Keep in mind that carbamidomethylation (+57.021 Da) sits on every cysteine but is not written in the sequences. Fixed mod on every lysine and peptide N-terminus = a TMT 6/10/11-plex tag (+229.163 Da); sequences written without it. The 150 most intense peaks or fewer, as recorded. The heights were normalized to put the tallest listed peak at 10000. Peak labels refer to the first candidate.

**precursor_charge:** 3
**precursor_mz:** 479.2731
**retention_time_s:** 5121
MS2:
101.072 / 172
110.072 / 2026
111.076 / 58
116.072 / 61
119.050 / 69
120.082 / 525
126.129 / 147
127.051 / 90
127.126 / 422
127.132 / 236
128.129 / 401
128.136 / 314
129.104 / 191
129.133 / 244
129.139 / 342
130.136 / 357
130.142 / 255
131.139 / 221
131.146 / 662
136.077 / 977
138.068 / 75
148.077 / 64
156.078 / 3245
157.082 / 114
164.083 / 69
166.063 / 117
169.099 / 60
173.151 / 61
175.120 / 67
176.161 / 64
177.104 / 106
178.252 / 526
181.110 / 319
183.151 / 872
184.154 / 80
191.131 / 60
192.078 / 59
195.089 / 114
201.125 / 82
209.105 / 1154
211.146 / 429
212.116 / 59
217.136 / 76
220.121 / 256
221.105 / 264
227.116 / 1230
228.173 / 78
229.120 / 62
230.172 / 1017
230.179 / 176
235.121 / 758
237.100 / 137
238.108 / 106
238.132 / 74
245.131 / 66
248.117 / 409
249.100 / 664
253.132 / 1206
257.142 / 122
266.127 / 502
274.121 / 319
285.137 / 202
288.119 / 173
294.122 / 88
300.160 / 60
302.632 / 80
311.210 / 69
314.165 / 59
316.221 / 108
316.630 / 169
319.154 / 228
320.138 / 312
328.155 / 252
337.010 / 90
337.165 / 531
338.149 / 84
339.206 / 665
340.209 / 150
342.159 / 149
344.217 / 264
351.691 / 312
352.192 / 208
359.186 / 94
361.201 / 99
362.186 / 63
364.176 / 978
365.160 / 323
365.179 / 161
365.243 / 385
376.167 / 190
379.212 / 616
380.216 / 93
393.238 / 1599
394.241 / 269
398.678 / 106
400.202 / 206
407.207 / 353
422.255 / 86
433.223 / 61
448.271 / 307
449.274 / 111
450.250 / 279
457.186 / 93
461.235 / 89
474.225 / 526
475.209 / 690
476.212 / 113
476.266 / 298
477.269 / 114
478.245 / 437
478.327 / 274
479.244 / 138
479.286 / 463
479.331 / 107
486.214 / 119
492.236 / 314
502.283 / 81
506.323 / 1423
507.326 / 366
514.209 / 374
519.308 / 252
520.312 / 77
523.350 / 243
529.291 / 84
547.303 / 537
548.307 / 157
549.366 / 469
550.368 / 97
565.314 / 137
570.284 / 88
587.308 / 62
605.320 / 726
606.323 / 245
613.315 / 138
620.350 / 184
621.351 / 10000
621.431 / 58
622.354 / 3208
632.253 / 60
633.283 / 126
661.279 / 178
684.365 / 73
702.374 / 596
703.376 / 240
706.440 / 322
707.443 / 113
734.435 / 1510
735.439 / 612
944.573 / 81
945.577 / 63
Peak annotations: 156.078 y1 +H | 227.116 y2 +A | 364.176 y3 +H | 492.236 y4 +Q | 605.320 y5 +L | 702.374 y6 +P | 351.691 y6++ | 393.238 b1 +Y | 506.323 b2 +L | 621.351 b3 +D | 734.435 b4 +L | 944.573 b6 +PL | 138.068 y1-H2O | 209.105 y2-H2O | 474.225 y4-H2O | 475.209 y4-NH3 | 238.108 y4-NH3++ | 365.243 a1 | 706.440 a4 | 183.151 int LP-CO | 201.125 int LD-CO | 211.146 int LP | 229.120 int LD | 238.132 int QH-CO | 266.127 int QH | 337.165 int QHA | 339.206 int PLQ | 379.212 int LQH | 450.250 int LQHA | 476.266 int PLQH | 547.303 int PLQHA | 101.072 Q immonium | 110.072 H immonium | 136.077 Y immonium | 230.172 tag ion | 126.129 reporter | 127.126 reporter | 127.132 reporter | 128.129 reporter | 128.136 reporter | 129.133 reporter | 129.139 reporter | 130.136 reporter | 130.142 reporter | 131.139 reporter | 131.146 reporter | 111.076 H immonium 13C | 157.082 y1 13C | 184.154 int LP-CO 13C | 340.209 int PLQ 13C | 352.192 y6++ 13C | 365.179 y3 13C | 380.216 int LQH 13C | 394.241 b1 13C | 476.212 y4-NH3 13C | 477.269 int PLQH 13C | 507.326 b2 13C | 548.307 int PLQHA 13C | 606.323 y5 13C | 622.354 b3 13C | 703.376 y6 13C | 707.443 a4 13C | 735.439 b4 13C | 945.577 b6 13C
Rank 1: YLDLPLQHAH 99%
Mods: only the fixed ones
Elemental formula: C64[13C]4H103N16[15N]O17
Calculated monoisotopic mass: 1434.7822 Da
Precursor error: +10.6 ppm
Bond coverage: 9 of 9
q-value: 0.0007
Protein: Ribosomal protein uS12 methylthiotransferase RimO (rimO, Q24W37)
Observed mass: 1434.797 Da
Termini: one end was not made by the enzyme
Order not shown by the fragments: none

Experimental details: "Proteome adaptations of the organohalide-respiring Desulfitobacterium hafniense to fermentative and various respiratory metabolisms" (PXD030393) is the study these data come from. In terms of species, the sample is from Desulfitobacterium hafniense DCB-2. The protease used was trypsin. Instrument: Orbitrap Fusion Lumos; fragmentation: HCD.